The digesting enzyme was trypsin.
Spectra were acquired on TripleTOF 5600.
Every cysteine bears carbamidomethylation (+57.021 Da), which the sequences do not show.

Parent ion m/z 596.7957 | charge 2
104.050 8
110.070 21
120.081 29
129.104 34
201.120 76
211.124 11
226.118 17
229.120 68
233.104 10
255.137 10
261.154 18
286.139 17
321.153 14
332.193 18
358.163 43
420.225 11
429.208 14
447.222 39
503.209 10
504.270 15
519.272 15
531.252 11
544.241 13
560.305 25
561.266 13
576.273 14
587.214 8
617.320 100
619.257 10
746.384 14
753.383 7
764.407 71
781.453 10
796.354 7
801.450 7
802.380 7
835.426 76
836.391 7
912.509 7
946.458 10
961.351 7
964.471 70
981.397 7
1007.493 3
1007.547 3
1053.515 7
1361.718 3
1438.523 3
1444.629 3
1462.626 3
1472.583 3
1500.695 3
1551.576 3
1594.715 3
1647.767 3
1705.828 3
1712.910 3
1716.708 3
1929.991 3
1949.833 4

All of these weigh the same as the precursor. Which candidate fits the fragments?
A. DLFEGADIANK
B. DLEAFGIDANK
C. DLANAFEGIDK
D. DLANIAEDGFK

DLEAFGIDANK, candidate B.

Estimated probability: 0.99
Assignments:
- y2, 261.154
- y3, 332.193
- y4, 447.222
- y5, 560.305
- y6, 617.320
- y7, 764.407
- y8, 835.426
- y9, 964.471
- b2, 229.120
- b3, 358.163
- b5, 576.273
- b7, 746.384
- y1-H2O, 129.104
- y4-H2O, 429.208
- y9-H2O, 946.458
- a2, 201.120
- internal-GID, 286.139
- imm F, 120.081